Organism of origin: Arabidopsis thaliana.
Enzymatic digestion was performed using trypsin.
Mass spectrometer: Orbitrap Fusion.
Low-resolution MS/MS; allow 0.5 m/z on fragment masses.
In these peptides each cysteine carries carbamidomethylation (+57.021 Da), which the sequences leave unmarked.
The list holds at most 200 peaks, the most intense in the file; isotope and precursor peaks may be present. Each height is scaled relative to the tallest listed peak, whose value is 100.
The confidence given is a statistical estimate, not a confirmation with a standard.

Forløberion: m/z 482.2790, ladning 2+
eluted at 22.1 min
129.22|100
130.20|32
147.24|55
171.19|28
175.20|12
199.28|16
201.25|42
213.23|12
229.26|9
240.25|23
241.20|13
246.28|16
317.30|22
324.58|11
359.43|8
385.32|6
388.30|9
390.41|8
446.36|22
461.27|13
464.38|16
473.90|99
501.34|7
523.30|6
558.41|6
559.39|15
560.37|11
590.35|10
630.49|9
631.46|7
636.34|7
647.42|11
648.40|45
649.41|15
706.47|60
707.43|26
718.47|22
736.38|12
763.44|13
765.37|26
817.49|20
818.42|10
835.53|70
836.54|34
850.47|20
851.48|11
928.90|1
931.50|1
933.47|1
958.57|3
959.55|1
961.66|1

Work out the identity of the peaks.
129.22 (y1-H2O) | 147.24 (y1) | 229.26 (y2-NH3) | 240.25 (b2-H2O) | 246.28 (y2) | 317.30 (y3) | 388.30 (b3-NH3) | 446.36 (y4) | 501.34 (b4-NH3) | 559.39 (y5) | 647.42 (b5) | 706.47 (y6) | 707.43 (y6 iso1) | 718.47 (b6) | 817.49 (b7) | 818.42 (b7 iso1) | 835.53 (y7) | 836.54 (y7 iso1)

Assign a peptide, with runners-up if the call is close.
KEFIEAVK
Estimated confidence: high

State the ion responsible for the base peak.
The signal at m/z 129.22 corresponds to y1-H2O, namely the last residue (K), charge 1+ after loss of water.

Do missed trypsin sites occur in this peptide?
The peptide has 1, after K1.